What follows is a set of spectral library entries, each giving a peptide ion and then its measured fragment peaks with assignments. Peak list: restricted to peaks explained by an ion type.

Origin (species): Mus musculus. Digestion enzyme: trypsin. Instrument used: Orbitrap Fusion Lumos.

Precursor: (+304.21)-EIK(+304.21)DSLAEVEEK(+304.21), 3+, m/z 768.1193
434.258 <81> b1
451.324 <97> y1
490.328 <19> b3++
547.345 <43> b2
547.846 <64> b4++
580.366 <55> y2
591.359 <38> b5++
647.900 <70> b6++
683.417 <37> b7++
691.402 <21> y3-H2O
709.407 <70> y3
747.943 <100> b8++
797.479 <29> b9++
808.476 <44> y4
1008.561 <57> y6
1121.646 <22> y7
1208.676 <28> y8
Assignment confidence: 0.99

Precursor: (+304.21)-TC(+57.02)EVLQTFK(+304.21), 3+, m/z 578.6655
101.072 <15> immonium Q
102.056 <17> immonium E
120.081 <35> immonium F
305.217 <12> tag ion
406.264 <15> b1
451.322 <64> y1
566.297 <18> b2
598.389 <23> y2
667.346 <15> a3
695.337 <100> b3
699.441 <19> y3
766.417 <14> a4
794.405 <60> b4
809.486 <7> y4-H2O
810.483 <8> y4-NH3
827.497 <10> y4
907.496 <14> b5
Assignment confidence: 0.99

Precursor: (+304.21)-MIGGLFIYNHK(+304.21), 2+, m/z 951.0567
110.072 <100> immonium H
120.082 <29> immonium F
136.077 <20> immonium Y
261.162 <13> internal LF
305.216 <60> tag ion
408.263 <17> a1
436.259 <40> b1
451.320 <76> y1
549.345 <28> b2
588.381 <24> y2
663.380 <25> b4
702.430 <26> y3
748.469 <18> a5
776.461 <27> b5
865.477 <14> y4
895.542 <12> a6
923.540 <34> b6
1036.622 <24> b7
1313.715 <12> b9
Assignment confidence: 0.99

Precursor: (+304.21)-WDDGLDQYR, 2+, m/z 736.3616
136.076 <24> immonium Y
158.094 <16> y1-NH3
159.093 <10> immonium W
175.119 <40> y1
286.142 <9> internal DGL
305.216 <17> tag ion
321.159 <9> y2-NH3
449.214 <8> y3-NH3
463.301 <7> a1
466.242 <80> y3
491.293 <7> b1
564.246 <7> y4-NH3
606.326 <9> b2
721.350 <8> b3
751.377 <100> y6
778.371 <19> b4
866.406 <45> y7
891.453 <8> b5
981.442 <8> y8
1006.479 <13> b6
Assignment confidence: 0.99

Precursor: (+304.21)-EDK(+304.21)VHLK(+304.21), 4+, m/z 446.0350
110.072 <100> immonium H
223.157 <5> internal HL-CO
251.152 <4> internal HL
305.216 <17> tag ion
351.235 <8> y3++
434.257 <7> b1
451.323 <35> y1
491.299 <50> b3++
540.833 <40> b4++
549.287 <16> b2
564.406 <33> y2
609.364 <8> b5++
701.466 <9> y3
Assignment confidence: 0.99